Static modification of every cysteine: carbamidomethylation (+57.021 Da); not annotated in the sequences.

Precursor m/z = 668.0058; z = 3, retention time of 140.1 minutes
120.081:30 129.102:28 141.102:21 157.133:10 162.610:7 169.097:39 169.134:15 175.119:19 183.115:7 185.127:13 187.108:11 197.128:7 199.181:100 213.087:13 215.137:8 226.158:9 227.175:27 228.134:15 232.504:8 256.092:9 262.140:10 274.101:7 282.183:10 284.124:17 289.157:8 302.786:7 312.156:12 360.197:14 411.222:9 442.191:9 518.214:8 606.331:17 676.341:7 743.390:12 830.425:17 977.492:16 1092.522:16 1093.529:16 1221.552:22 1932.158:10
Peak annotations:
mz,ion
175.12,y1 +R
289.16,y2 +N
360.20,y3 +A
606.33,y5 +FV
743.39,y6 +H
830.43,y7 +S
977.49,y8 +F
1092.52,y9 +D
1221.55,y10 +E
227.18,b2 +II
199.18,a2
141.10,PA-CO internal
157.13,IA-CO internal
169.10,PA internal
185.13,IA internal
213.09,DP internal
256.09,ASD-H2O internal
274.10,ASD internal
284.12,DPA internal
411.22,PAIE internal
120.08,immonium F
1093.53,y9+i
Proposed peptides:
* IIASDPAIEDFSHFVANR | 99%
Modified residues: none
Formula: C90H136N24O28
Bonds covered: 10 of 17
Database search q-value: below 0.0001
Protein: Membrane protein (PMI3104, B4F0R8)
Protein positions: 417-434
Taxon: Proteus mirabilis
Observed mass: 2000.996 Da
Order taken from the database: A3-I8, F14-V15

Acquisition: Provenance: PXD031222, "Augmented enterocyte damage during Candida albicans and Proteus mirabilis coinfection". The study's record names Candida albicans and Proteus mirabilis HI4320. Experimental condition: strain: HI4320; medium: KBM cell culture medium; treatment: none (unconditioned medium); time: 5 h. Digestion was done with trypsin. Note that the instrument was Q Exactive HF.